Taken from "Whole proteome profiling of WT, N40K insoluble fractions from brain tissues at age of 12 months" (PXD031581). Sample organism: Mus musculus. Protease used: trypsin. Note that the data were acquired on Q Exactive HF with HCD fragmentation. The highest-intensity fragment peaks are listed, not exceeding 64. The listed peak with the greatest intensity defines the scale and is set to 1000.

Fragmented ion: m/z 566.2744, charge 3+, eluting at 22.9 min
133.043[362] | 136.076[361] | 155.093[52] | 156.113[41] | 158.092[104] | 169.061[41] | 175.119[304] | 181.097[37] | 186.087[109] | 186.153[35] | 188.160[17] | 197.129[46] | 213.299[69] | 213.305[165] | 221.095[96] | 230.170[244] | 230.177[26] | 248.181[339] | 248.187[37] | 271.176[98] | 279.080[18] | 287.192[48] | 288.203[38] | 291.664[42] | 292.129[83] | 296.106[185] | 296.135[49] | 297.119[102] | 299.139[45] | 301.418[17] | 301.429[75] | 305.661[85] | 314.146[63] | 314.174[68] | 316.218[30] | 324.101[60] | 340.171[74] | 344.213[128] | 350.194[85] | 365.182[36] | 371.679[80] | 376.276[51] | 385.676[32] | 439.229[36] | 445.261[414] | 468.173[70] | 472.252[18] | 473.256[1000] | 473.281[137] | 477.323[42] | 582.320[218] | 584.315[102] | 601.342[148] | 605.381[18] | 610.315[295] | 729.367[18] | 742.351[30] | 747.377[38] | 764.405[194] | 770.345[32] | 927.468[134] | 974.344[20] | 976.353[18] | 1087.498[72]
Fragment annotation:
133.043	imm C(cam)
136.076	imm Y
158.092	y1-NH3
175.119	y1
186.087	int QG
230.170	intact tag
271.176	y2-NH3
287.192	b1
288.203	y2
292.129	int YQ
296.106	int C[+57.0215]Y-CO
305.661	b4++
314.146	int QGQ
316.218	a2
324.101	int C[+57.0215]Y
344.213	b2
385.676	b5++
445.261	a3
473.256	b3
473.281	y4
582.320	a4
584.315	y5-NH3
601.342	y5
610.315	b4
742.351	a5
747.377	y6-NH3
764.405	y6
770.345	b5
927.468	y7
1087.498	y8
Shortlist:
1) [+229.1629]-GGEHC[+57.0215]YYQGQIR (0.99)
Formula: C70[13C]4H110N21[15N]O22S; Monoisotopic mass: 1695.7990 Da; Mass error: +1.4 ppm; Intensity explained: 72%; Bond coverage: 10 of 11; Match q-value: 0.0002; Protein's organism: Mus musculus; Precursor neutral mass: 1695.801 Da; Order taken from the database: G9-Q10